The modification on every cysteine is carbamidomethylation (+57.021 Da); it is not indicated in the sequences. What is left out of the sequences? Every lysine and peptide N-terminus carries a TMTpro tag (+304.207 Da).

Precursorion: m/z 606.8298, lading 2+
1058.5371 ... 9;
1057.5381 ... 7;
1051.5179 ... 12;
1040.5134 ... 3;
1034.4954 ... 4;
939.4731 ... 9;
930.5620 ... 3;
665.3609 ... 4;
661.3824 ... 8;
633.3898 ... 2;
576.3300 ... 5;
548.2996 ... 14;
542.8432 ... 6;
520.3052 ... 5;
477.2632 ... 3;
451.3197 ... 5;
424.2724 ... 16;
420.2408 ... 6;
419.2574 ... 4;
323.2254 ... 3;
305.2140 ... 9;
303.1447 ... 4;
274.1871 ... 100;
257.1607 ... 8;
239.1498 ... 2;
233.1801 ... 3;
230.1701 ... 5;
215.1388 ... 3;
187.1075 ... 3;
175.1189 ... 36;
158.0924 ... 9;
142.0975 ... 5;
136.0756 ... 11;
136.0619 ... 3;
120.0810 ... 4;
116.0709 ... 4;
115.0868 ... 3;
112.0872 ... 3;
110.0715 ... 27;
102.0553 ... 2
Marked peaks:
y2 274.1871
y1 175.1189
b2 548.2996
immonium Y 136.0756
y1-NH3 158.0924
b5 939.4731
tag ion 305.2140
y2-NH3 257.1607
b3 661.3824
a2 520.3052
b1 419.2574
y5 665.3609
immonium R-NH3 112.0872
immonium E 102.0553
a3 633.3898
ID: NEIYDVR (confidence 0.95)
Monoisotopic mass: 1211.6471 Da | Precursor mass error: -1.7 ppm | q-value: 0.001 | Protein match: Structural maintenance of chromosomes protein 6 (SMC6, Q96SB8) | Species: Homo sapiens

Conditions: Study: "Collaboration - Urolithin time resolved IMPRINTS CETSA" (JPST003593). The material is from Homo sapiens. Sample details: strain: HEK293; material: cells; fraction: 2. Digestion of the proteins employed trypsin. The instrument was Q Exactive, and the fragmentation method was HCD.